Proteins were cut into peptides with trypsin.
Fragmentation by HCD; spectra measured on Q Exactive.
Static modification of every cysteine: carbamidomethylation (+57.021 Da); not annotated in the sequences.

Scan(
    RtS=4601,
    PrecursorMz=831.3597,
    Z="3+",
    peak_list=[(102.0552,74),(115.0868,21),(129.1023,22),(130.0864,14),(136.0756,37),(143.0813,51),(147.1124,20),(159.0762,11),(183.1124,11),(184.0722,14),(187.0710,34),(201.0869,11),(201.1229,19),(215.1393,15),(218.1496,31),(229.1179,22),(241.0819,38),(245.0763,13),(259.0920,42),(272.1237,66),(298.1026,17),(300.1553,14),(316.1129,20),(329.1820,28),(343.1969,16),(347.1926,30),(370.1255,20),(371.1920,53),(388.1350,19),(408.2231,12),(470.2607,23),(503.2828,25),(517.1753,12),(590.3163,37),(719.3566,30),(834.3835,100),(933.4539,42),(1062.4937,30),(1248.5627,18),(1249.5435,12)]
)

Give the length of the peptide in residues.
It has 23 residues.

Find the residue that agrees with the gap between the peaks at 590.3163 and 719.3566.
Between the peaks lies a gap of 129.0403, matching glutamate (E), for which the residue mass is 129.0426.

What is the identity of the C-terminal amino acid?
Lysine, K.

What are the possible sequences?
AAEVVEEEEEEGEEVDESGVEAK (prob. 99%)

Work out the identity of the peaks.
102.0552  Imm-E
115.0868  a2
129.1023  y1-H2O
130.0864  y1-NH3
143.0813  b2
147.1124  y1
159.0762  int(EG-CO)
187.0710  int(EG)
201.0869  int(AE)
201.1229  y2-NH3
218.1496  y2
229.1179  int(EV)
241.0819  int(EE-H2O)
245.0763  int(DE)
259.0920  int(EE)
272.1237  b3
298.1026  int(EEG-H2O)
300.1553  int(AEV)
316.1129  int(EEG)
329.1820  y3-H2O
343.1969  a4
347.1926  y3
370.1255  int(EEE-H2O)
371.1920  b4
388.1350  int(EEE)
470.2607  b5
503.2828  y5
517.1753  int(EEEE)
590.3163  y6
719.3566  y7
834.3835  y8
933.4539  y9
1062.4937  y10
1248.5627  y12

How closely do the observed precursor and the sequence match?
Compared with the calculated m/z (831.3609), the error amounts to -1.5 ppm.

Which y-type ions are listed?
y1, y2, y3, y5, y6, y7, y8, y9, y10 and y12.